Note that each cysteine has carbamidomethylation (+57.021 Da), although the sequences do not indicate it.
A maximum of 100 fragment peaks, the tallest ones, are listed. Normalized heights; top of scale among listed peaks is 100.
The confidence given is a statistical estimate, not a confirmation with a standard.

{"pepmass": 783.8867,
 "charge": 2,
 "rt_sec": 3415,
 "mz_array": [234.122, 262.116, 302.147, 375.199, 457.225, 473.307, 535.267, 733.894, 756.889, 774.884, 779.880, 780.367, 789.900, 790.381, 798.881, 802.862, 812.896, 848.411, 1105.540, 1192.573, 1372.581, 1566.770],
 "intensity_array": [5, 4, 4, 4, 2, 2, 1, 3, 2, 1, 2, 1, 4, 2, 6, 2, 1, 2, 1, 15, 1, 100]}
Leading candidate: NFLSDNVIETEASK
Conf.: 90%
Chemical formula: C67H107N17O26
Matched intensity: 81%
Bonds covered: 5 of 13
Precursor neutral mass: 1565.759 Da
Stretches of unproven order: N1-F2, D5-V7, I8-E9, T10-K14
Annotated peaks: 1566.770 -> p, 1192.573 -> y(11), 234.122 -> a(2), 262.116 -> b(2), 375.199 -> b(3), 790.381 -> b(7), 535.267 -> y(5), 774.884 -> p-H2O²⁺, 1105.540 -> y(10)

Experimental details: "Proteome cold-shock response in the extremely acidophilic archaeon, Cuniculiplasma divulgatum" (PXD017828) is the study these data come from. Sample from Cuniculiplasma divulgatum. Sample details: strain: S5 (JCM 30642T); material: cells; medium: modified DSMZ medium 88. The digesting enzyme was trypsin.